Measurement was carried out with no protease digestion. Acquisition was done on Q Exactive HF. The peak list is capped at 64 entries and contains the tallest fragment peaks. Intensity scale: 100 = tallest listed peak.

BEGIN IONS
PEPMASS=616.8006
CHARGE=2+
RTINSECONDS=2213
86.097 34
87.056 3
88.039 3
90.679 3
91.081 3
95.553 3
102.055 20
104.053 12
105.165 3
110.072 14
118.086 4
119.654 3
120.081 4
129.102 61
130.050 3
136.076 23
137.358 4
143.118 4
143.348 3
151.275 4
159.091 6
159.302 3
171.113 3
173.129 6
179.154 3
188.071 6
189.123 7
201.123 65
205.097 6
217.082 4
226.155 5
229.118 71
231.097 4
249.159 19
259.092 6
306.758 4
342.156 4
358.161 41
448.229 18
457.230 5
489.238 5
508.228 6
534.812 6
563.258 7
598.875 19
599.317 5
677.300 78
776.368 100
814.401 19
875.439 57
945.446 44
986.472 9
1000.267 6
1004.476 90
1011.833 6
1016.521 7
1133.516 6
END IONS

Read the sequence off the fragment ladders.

The precursor ion (m/z 616.8006, charge 2+) has a neutral mass of 1231.587 Da.

y ladder, read from the C-terminal end, beginning with water plus a proton (19.018):
y1 205.097: +186.079 = W
y3 448.229: +243.132 = a gap that fits D + K, or R + S (order open)
y4 563.258: +115.029 = D
y5 677.300: +114.042 = N
y6 776.368: +99.068 = V
y7 875.439: +99.071 = V
y8 1004.476: +129.037 = E
y9 1133.516: +129.040 = E
Taking the last y ion from MH+ leaves 99.08 = V

b series, N-terminal residue first, counted from a proton (1.007):
b2 229.118: +228.111 = a gap that fits D + L/I, or E + V, or M + P (order open)
b3 358.161: +129.043 = E
b4 457.230: +99.069 = V

Putting the steps together: VEEVVND[243.132]W. This is not a full sequence.

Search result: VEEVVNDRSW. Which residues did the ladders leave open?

Gap 243.132 -> RS (243.133)
Its calculated mass is 1231.583 Da, and the precursor gives 1231.587.

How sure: confident, 99%
Peak labels: imm(N) at 87.06 | imm(D) at 88.04 | imm(E) at 102.06 | imm(W) at 159.09 | a2+ at 201.12 | y1+ at 205.10 | b2+ at 229.12 | int(EE-CO) at 231.10 | int(EE) at 259.09 | b3+ at 358.16 | y3+ at 448.23 | b4+ at 457.23 | y4+ at 563.26 | y5+ at 677.30 | y6+ at 776.37 | y7+ at 875.44 | y8-H2O+ at 986.47 | y8+ at 1004.48 | y9+ at 1133.52